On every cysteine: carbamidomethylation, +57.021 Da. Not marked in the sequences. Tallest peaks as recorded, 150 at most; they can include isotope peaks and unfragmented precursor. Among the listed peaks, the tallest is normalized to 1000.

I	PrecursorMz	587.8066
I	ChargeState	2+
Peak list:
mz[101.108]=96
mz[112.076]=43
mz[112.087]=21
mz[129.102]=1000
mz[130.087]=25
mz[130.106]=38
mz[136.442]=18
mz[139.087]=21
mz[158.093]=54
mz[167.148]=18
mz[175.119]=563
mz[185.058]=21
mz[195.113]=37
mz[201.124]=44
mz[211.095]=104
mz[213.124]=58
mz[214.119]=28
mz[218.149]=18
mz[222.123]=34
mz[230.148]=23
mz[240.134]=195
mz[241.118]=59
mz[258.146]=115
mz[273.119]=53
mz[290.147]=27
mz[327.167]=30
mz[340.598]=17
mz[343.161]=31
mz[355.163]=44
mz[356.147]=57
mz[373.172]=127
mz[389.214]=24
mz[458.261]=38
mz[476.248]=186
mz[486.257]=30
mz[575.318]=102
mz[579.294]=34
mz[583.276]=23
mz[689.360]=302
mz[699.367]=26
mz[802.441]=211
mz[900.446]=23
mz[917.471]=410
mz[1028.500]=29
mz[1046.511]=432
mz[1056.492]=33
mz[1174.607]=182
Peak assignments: a(1) at 101.11 | immonium R-NH3 at 112.09 | y(1)-NH3 at 158.09 | y(1) at 175.12 | internal NV at 214.12 | a(2) at 230.15 | b(2)-H2O at 240.13 | b(2)-NH3 at 241.12 | b(2) at 258.15 | y(2)-NH3 at 273.12 | y(2) at 290.15 | internal DIN at 343.16 | b(3)-H2O at 355.16 | b(3)-NH3 at 356.15 | b(3) at 373.17 | y(3) at 389.21 | a(4) at 458.26 | y(4) at 476.25 | b(4) at 486.26 | y(5) at 575.32 | prec-NH3++ at 579.29 | b(5)-NH3 at 583.28 | y(6) at 689.36 | b(6) at 699.37 | y(7) at 802.44 | y(8)-NH3 at 900.45 | y(8) at 917.47 | y(9)-H2O at 1028.50 | y(9) at 1046.51 | prec at 1174.61
Call: KEDINVSVDR
Confidence: 99%
Mods: none
Elemental formula: C48H83N15O19
Precursor error: -0.3 ppm
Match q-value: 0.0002
From protein: Hsp20/alpha crystallin family protein (ibpA3, Q0KA57)
Residues: 58-67
Measured neutral mass: 1173.599 Da
Order not fixed by the main ion series: none

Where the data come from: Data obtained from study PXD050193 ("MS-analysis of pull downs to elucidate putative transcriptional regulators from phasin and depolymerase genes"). Organism of origin: Cupriavidus necator H16. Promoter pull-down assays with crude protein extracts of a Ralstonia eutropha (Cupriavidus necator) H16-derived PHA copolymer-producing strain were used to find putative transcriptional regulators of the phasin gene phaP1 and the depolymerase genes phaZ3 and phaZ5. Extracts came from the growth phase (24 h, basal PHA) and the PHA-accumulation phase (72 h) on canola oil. Conditions of this sample: strain: Re2058/pCB113 (derived from H16); material: promoter pull-down eluate from crude protein extract; medium: mineral salts medium with canola oil and urea; treatment: promoter DNA pull-down. The sample was digested using trypsin. Mass spectrometer used: Q Exactive HF. Multiply charged fragments may be listed at their singly charged m/z, since the data were charge-deconvoluted.